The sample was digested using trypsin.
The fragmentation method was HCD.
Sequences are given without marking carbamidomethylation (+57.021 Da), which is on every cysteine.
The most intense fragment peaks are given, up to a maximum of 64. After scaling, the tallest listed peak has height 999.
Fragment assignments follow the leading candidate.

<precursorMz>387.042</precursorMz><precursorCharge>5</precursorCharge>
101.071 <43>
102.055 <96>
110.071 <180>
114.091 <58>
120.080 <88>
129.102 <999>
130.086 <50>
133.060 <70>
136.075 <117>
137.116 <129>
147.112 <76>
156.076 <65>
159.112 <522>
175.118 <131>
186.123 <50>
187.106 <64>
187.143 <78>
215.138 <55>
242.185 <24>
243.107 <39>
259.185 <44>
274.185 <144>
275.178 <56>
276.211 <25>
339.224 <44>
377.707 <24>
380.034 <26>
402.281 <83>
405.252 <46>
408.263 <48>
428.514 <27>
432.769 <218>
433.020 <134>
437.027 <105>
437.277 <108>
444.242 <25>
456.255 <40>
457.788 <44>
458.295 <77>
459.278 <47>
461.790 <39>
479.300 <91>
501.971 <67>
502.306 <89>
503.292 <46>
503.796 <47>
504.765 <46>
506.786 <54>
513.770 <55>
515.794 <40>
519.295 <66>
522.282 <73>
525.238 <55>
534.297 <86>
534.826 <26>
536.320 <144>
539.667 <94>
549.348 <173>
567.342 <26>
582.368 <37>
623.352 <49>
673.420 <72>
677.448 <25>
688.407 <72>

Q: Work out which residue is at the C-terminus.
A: Arginine, symbol R.

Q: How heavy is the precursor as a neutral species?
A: Applying (m/z − 1.00728) × 5 yields 1930.174 Da.

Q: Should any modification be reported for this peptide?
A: No modifications to list.

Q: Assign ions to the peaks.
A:
m/z 120.080: immonium F
m/z 159.112: a2
m/z 175.118: y1
m/z 187.106: b2
m/z 274.185: y2
m/z 275.178: y4^2+
m/z 339.224: y5^2+
m/z 402.281: y3
m/z 459.278: y11^3+
m/z 501.971: y12^3+
m/z 502.306: y12^3+ isotope
m/z 503.292: y8^2+
m/z 503.796: y8^2+ isotope
m/z 539.667: y13^3+
m/z 549.348: y4
m/z 567.342: y9^2+
m/z 582.368: y14^3+
m/z 677.448: y5
m/z 688.407: y11^2+

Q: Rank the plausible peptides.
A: SVKIKKNKDNVKFKVR
Est. probability: 99%

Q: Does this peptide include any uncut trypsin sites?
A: 6, on the C-terminal side of K3, K5, K6, K8, K12 and K14.